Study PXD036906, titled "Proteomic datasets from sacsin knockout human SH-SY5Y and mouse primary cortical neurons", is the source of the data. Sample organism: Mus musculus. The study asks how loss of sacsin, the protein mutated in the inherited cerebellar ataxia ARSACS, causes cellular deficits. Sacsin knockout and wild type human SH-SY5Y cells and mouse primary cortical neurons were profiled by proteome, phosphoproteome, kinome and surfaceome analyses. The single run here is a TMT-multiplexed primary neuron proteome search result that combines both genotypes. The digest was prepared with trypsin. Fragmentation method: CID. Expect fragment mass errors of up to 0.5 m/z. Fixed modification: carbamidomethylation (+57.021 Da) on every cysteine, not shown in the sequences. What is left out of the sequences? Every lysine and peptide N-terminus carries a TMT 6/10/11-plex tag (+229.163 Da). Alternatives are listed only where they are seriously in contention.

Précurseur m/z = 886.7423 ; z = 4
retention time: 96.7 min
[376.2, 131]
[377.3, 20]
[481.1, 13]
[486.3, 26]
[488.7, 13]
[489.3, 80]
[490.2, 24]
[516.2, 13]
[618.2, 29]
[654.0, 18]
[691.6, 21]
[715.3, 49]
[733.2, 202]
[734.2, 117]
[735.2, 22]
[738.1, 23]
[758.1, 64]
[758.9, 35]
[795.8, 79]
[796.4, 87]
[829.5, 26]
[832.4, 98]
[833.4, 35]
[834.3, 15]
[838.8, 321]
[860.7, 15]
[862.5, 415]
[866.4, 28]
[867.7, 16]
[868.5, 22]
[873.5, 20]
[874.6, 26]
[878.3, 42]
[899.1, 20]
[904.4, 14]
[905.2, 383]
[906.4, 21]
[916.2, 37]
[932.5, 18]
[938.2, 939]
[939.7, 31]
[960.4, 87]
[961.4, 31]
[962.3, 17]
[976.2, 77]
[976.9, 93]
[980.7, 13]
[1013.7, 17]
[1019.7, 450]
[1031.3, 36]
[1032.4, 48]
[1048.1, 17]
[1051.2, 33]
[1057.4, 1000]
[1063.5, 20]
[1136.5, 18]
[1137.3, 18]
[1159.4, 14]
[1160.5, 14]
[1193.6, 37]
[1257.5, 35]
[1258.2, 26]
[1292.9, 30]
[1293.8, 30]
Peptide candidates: {"RKLDGETTDLQDQIAELQAQVDELK": "99%"}
Modified residues: only the fixed ones
Chemical formula: C144[13C]12H262N37[15N]3O52
Theoretical neutral mass: 3542.9400 Da
Explained intensity: 44%
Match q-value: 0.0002
Protein: Myosin-10 (Myh10, Q61879)
Position in protein: 1058-1082
Species: Mus musculus
Assigned peaks:
ion	m/z
y1	376.2
y2	489.3
y3	618.2
y4	733.2
y5	832.4
y6	960.4
b4 2+	486.3
b18 3+	838.8
b19 3+	862.5
b21 3+	938.2
y1 iso1	377.3
y2 iso1	490.2
y4 iso1	734.2
y5 iso1	833.4
y6 iso1	961.4